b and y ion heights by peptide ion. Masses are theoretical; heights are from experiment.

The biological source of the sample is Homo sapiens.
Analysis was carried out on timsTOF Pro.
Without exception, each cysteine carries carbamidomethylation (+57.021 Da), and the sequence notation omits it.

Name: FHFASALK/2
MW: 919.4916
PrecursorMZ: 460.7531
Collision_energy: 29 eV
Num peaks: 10
260.197 44 y2
285.135 15 b2
418.266 11 y4
432.203 46 b3
489.303 49 y5
503.240 51 b4
590.272 61 b5
636.372 100 y6
661.309 32 b6
773.430 38 y7

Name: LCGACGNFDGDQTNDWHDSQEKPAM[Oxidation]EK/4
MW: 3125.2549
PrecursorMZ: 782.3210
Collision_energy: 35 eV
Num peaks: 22
331.143 51 b3
360.191 71 y6++
402.181 69 b4
494.228 50 y4
532.258 79 y9++
562.211 100 b5
591.281 50 y5
658.301 25 y11++
719.376 39 y6
733.276 42 b7
751.341 70 y12++
865.876 64 y14++
880.344 69 b8
916.399 49 y15++
980.429 34 y16++
995.371 56 b9
1037.942 80 y17++
1066.453 75 y18++
1123.966 73 y19++
1167.419 34 b11
1295.478 47 b12
1315.595 34 y11

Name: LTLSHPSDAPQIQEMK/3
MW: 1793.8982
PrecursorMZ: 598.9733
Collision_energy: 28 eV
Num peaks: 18
437.229 100 y7++
461.735 34 b9++
535.254 66 y4
552.314 83 b5
574.291 75 b11++
622.303 51 y11++
648.339 47 y5
690.832 61 y12++
734.348 87 y13++
759.383 94 b14++
776.397 49 y6
790.891 46 y14++
841.414 95 y15++
851.426 67 b8
873.450 40 y7
922.463 95 b9
1147.574 71 b11
1243.599 28 y11

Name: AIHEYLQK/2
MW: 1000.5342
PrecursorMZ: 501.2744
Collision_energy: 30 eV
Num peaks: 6
275.171 100 y2
551.319 61 y4
614.293 36 b5
680.361 58 y5
727.377 58 b6
930.504 62 y7

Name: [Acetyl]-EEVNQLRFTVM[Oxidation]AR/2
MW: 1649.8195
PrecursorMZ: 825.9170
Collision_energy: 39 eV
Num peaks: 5
492.260 23 y4
642.273 43 b5
755.357 7 b6
896.477 100 y7
1009.561 12 y8

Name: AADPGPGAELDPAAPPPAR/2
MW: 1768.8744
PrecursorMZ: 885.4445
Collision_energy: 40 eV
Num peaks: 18
355.161 73 b4
440.262 53 y4
509.235 63 b6
537.314 53 y5
608.352 65 y6
637.294 46 b8
766.337 69 b9
776.441 100 y8
879.421 37 b10
891.468 41 y9
994.448 47 b11
1004.552 25 y10
1091.500 43 b12
1133.595 52 y11
1162.537 48 b13
1233.575 30 b14
1261.654 34 y13
1358.706 45 y14

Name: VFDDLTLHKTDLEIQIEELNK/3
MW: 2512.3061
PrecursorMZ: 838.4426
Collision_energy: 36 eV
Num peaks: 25
261.156 53 y2
477.198 60 b4
585.811 68 b10++
632.325 69 y5
643.325 56 b11++
691.330 39 b6
722.880 100 y12++
745.409 34 y6
764.388 49 b13++
820.930 47 b14++
855.457 67 y14++
873.468 46 y7
884.959 45 b15++
911.999 69 y15++
941.473 42 b8
941.501 51 b16++
962.523 53 y16++
986.552 30 y8
1006.023 63 b17++
1069.568 42 b9
1070.544 67 b18++
1134.092 66 y19++
1207.626 65 y20++
1285.642 10 b11
1527.769 55 b13

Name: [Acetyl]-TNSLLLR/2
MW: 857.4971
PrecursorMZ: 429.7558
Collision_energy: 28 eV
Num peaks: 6
288.203 91 y2
345.140 36 b3
401.287 83 y3
458.225 100 b4
514.371 60 y4
715.446 91 y6

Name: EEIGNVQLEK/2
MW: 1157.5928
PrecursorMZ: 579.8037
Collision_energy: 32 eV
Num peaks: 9
276.155 67 y2
372.177 66 b3
389.239 100 y3
517.298 78 y4
616.366 38 y5
642.309 40 b6
730.409 37 y6
787.431 68 y7
900.515 45 y8

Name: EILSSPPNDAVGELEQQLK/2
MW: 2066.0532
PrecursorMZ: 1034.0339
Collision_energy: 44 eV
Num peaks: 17
356.218 46 b3
388.255 93 y3
443.250 99 b4
516.314 72 y4
530.282 52 b5
627.335 77 b6
645.357 58 y5
758.441 74 y6
887.483 100 y7
944.505 66 y8
953.457 29 b9
1024.495 25 b10
1114.610 22 y10
1123.563 24 b11
1440.733 52 y13
1537.786 74 y14
1624.818 57 y15

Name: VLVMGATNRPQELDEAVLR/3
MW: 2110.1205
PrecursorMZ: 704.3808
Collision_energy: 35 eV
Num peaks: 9
213.160 5 b2
312.228 51 b3
587.351 67 y5
770.908 100 y13++
806.426 51 y14++
834.937 68 y15++
900.457 42 y16++
944.505 49 y8
949.991 39 y17++

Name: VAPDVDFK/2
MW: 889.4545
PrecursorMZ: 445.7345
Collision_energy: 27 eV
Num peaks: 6
294.181 25 y2
409.208 40 y3
508.277 22 y4
623.304 64 y5
720.356 100 y6
791.393 21 y7

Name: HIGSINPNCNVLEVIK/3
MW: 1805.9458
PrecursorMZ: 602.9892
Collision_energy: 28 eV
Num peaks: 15
359.265 36 y3
395.204 66 b4
487.771 59 y8++
488.308 44 y4
508.288 32 b5
593.318 44 y10++
601.392 39 y5
622.331 50 b6
700.460 39 y6
719.383 38 b7
814.503 100 y7
833.426 28 b8
974.534 32 y8
1088.577 29 y9
1107.500 5 b10

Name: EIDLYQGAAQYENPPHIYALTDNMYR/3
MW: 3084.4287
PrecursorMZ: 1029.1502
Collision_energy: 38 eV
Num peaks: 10
471.245 49 b4
634.308 64 b5
762.367 100 b6
795.890 53 y13++
852.912 46 y14++
890.425 49 b8
912.424 46 y7
1098.513 60 y18++
1162.542 69 y20++
1252.584 21 b11